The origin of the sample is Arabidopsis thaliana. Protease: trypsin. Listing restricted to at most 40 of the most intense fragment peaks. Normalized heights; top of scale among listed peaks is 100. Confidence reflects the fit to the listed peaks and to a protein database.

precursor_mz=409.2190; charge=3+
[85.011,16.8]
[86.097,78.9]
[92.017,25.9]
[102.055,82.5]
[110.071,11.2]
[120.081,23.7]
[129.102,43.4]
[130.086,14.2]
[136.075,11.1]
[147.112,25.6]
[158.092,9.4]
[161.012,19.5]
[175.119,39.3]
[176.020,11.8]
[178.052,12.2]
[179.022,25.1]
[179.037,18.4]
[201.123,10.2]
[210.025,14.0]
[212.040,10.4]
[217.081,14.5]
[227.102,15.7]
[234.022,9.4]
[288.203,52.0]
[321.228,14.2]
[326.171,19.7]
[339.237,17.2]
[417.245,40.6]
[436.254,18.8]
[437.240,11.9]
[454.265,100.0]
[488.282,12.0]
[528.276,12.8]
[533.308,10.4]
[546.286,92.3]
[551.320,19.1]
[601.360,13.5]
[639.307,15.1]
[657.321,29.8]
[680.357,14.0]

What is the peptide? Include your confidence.
KPIDPEEELR
Confidence in the match: very high

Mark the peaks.
y1 175.119; y2 288.203; y3 417.245; y4 546.286; b3 339.237; b4 454.265; b5 551.320; b6 680.357; y1-NH3 158.092; y4-H2O 528.276; y5-H2O 657.321; b3-H2O 321.228; b4-H2O 436.254; b4-NH3 437.240; b5-H2O 533.308; int(PE) 227.102; int(PID) 326.171; imm. L/I 86.097; imm. E 102.055